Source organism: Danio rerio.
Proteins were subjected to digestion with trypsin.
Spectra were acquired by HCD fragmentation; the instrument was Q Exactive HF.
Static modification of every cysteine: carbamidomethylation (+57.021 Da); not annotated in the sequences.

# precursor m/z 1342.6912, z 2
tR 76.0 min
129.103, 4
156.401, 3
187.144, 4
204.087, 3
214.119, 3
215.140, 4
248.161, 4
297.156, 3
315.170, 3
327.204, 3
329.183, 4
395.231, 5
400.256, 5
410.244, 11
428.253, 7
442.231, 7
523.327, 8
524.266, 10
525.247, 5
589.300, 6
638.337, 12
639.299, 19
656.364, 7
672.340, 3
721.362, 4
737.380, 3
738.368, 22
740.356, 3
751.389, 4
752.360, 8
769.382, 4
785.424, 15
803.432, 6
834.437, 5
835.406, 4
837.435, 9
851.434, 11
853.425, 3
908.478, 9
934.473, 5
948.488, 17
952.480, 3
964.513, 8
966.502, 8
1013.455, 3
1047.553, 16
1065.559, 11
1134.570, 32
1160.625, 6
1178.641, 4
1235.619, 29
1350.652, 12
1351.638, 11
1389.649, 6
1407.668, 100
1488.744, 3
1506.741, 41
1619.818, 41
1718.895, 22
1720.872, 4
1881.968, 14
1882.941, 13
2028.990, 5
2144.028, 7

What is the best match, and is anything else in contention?
- TIGGVLDFYVLVGDTPEAVVDEFTK, high

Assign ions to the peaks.
248.161 [y2+], 395.231 [y3+], 524.266 [y4+], 639.299 [y5+], 738.368 [y6+], 837.435 [y7+], 908.478 [y8+], 1134.570 [y10+], 1235.619 [y11+], 1350.652 [y12+], 1407.668 [y13+], 1506.741 [y14+], 1619.818 [y15+], 1718.895 [y16+], 1881.968 [y17+], 2144.028 [y19+], 215.140 [b2+], 329.183 [b4+], 428.253 [b5+], 656.364 [b7+], 803.432 [b8+], 966.502 [b9+], 1065.559 [b10+], 1178.641 [b11+], 129.103 [y1-H2O+], 1389.649 [y13-H2O+], 1488.744 [y14-H2O+], 851.434 [y16-NH3++], 410.244 [b5-H2O+], 523.327 [b6-H2O+], 785.424 [b8-H2O+], 948.488 [b9-H2O+], 1047.553 [b10-H2O+], 1160.625 [b11-H2O+], 187.144 [a2+], 400.256 [a5+], 214.119 [int GGV], 327.204 [int IGGV]

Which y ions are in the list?
y2, y3, y4, y5, y6, y7, y8, y10, y11, y12, y13, y14, y15, y16, y17 and y19.

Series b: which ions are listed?
b2, b4, b5, b7, b8, b9, b10 and b11.

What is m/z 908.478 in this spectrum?
m/z 908.478 is due to y8+, that is, the last 8 residues (AVVDEFTK), charge 1+.